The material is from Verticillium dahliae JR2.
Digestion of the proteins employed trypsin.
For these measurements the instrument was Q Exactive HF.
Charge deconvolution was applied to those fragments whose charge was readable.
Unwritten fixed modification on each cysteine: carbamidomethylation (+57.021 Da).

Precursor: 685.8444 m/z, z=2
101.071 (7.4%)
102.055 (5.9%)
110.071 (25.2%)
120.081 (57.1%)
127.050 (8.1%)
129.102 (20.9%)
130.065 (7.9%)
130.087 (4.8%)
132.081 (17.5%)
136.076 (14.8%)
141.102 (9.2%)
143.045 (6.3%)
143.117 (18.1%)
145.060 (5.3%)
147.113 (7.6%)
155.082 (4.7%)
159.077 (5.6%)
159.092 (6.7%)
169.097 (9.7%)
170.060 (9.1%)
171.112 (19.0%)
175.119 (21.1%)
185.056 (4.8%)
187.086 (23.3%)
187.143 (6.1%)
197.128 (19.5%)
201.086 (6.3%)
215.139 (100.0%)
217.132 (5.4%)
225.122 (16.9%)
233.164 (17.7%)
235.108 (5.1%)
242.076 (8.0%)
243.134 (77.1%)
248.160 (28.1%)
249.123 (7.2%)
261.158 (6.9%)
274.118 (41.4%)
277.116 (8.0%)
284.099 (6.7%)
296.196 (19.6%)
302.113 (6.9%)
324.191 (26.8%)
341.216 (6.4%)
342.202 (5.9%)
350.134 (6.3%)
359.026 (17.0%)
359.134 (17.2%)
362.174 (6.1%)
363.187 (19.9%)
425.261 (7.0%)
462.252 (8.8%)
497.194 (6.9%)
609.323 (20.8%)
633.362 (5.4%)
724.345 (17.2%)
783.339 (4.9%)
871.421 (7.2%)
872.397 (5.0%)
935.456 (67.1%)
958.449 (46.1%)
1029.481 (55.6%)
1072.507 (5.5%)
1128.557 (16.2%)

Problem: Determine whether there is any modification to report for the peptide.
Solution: No, nothing to report.

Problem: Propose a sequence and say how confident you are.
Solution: ELVASFDFVDTK
Confidence: 99%

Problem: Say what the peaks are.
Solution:
m/z 147.113: y1
m/z 248.160: y2
m/z 363.187: y3
m/z 462.252: y4
m/z 609.323: y5
m/z 724.345: y6
m/z 871.421: y7
m/z 958.449: y8
m/z 1029.481: y9
m/z 1128.557: y10
m/z 243.134: b2
m/z 342.202: b3
m/z 129.102: y1-H2O
m/z 130.087: y1-NH3
m/z 225.122: b2-H2O
m/z 324.191: b3-H2O
m/z 102.055: a1
m/z 215.139: a2
m/z 143.117: int VA-CO
m/z 159.077: int AS
m/z 171.112: int VA
m/z 235.108: int SF
m/z 350.134: int SFD
m/z 120.081: F immonium

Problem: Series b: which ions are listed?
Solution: b2 and b3.